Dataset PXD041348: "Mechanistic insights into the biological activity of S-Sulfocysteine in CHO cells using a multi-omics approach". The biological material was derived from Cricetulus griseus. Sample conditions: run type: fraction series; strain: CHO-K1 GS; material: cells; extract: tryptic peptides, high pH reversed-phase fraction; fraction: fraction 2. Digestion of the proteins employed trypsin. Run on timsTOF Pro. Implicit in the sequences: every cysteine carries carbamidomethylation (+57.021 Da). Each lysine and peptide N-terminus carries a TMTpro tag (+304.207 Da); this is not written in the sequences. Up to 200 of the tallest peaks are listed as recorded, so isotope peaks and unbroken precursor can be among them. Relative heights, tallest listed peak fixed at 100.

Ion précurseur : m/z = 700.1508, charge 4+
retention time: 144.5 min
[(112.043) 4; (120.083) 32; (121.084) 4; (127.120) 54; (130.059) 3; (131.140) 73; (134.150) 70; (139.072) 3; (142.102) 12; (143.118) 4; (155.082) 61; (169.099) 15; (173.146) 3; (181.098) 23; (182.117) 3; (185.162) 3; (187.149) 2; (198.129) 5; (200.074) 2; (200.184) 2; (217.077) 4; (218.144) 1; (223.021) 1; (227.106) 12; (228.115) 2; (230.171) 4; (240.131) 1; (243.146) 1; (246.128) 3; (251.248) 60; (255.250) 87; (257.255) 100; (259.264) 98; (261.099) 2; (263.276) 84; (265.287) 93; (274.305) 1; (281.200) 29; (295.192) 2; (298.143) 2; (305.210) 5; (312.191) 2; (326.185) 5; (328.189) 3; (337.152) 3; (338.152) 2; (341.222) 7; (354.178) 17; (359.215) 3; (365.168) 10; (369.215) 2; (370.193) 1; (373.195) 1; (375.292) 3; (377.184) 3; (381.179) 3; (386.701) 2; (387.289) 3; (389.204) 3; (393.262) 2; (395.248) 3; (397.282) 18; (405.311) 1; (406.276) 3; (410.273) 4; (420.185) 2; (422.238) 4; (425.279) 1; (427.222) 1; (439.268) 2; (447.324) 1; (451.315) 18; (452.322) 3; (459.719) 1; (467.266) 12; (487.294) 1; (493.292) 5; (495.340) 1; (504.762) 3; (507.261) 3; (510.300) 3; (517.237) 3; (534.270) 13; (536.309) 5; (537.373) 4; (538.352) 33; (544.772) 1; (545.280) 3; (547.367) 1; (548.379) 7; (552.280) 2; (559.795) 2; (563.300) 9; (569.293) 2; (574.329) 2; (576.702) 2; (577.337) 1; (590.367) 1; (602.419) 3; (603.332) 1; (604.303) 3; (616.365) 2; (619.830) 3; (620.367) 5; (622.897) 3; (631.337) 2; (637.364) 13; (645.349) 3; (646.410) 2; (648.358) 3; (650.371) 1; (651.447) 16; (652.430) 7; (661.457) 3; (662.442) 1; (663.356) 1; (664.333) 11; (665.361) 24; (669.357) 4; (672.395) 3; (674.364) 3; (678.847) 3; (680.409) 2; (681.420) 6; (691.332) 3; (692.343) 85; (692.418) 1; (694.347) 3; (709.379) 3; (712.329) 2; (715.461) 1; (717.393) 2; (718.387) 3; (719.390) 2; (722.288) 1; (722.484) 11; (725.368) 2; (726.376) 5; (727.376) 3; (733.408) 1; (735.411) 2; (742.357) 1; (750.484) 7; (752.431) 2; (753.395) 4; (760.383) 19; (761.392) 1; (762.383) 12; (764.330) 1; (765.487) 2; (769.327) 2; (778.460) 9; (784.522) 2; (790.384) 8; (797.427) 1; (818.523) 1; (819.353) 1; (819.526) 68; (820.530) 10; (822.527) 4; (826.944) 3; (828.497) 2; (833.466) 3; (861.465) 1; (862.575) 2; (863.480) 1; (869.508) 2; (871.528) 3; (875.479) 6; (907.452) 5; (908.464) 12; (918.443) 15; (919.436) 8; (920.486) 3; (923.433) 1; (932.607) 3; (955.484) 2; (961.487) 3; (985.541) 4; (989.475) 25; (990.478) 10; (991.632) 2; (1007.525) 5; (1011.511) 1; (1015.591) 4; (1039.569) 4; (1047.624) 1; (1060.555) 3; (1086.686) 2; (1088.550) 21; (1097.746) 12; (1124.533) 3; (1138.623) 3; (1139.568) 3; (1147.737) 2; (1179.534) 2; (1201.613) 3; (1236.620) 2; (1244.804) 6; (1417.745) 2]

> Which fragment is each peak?
127.12 is reporter ion; 131.14 is reporter ion; 134.15 is reporter ion; 312.19 is internal PTL; 354.18 is internal PGAQ; 369.22 is internal PAIS; 410.27 is y5++; 425.28 is internal PTLI; 451.32 is y1; 452.32 is y1 isotope; 538.35 is y2; 545.28 is b2-H2O; 552.28 is internal PGAQPT; 563.30 is b2; 651.45 is y3; 692.34 is b3; 722.48 is y4; 819.53 is y5; 820.53 is y5 isotope; 918.44 is b5; 932.61 is y6; 961.49 is a6; 989.48 is b6; 990.48 is b6 isotope; 1060.56 is a7; 1088.55 is b7; 1201.61 is b8

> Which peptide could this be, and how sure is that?
EEEPEAVLPGAQPTLIPAISK
Posterior probability: 99%
Other contenders: -

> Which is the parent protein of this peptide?
Fatty acid synthase (Fasn, G3GXD7), residues 1850 to 1870 (shared; other genes: 1).

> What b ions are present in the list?
b2, b3, b5, b6, b7 and b8.

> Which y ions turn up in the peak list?
y1, y2, y3, y4, y5 and y6.

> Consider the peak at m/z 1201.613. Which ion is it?
The peak at m/z 1201.613 is b8: the first 8 residues (EEEPEAVL), charge 1+.